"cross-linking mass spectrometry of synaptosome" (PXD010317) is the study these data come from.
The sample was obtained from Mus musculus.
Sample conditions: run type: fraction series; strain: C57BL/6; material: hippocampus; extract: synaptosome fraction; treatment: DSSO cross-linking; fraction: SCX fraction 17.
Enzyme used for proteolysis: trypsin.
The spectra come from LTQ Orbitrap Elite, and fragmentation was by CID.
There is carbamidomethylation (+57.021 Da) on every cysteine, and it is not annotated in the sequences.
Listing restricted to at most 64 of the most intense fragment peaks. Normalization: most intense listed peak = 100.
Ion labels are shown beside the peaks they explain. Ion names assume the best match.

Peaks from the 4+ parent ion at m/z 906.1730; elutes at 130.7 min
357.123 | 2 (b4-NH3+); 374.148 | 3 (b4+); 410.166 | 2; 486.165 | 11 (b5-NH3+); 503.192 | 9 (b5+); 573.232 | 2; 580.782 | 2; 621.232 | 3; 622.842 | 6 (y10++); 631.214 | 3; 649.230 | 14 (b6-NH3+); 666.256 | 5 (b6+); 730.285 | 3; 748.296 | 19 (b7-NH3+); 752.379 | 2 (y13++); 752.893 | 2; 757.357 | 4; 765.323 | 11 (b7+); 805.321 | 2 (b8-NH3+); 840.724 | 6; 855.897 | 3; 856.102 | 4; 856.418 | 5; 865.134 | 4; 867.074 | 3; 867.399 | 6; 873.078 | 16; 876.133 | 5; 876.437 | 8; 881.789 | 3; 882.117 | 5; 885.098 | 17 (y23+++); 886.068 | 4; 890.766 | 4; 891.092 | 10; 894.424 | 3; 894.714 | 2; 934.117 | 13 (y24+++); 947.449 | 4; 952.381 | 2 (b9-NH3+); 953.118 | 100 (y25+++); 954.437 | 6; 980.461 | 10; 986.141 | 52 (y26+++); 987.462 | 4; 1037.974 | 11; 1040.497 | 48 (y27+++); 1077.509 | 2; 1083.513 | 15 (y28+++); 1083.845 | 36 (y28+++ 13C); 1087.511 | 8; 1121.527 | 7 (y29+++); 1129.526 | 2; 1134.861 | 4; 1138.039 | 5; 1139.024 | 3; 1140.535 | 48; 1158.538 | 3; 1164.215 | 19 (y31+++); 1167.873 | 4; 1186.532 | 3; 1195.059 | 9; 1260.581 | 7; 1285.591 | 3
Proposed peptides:
1. MAGNEYVGFSNATFQSERESGDRNFAIGYYLK | probable
Molecular formula: C160H233N43O52S; Error: -0.0 ppm; Backbone bonds with an ion: 10 of 31; Order taken from the database: A2-G3, S10-E19, S20-D22, R23-K32